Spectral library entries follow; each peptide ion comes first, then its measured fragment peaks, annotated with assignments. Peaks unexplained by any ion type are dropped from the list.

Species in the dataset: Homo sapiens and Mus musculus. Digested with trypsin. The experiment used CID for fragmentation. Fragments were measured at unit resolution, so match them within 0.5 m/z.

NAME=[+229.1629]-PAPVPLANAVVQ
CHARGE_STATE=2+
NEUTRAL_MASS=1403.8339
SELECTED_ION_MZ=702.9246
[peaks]
	246.15 -- 219 "y2"
	594.27 -- 395 "b4"
	595.18 -- 66 "b4+i"
	601.18 -- 83 "y6"
	804.53 -- 113 "b6"
	811.45 -- 326 "y8"
	875.34 -- 93 "b7"
	989.60 -- 60 "b8"
	1060.55 -- 146 "b9"
	1159.73 -- 1000 "b10"
	1258.72 -- 145 "b11"
Match confidence: 0.99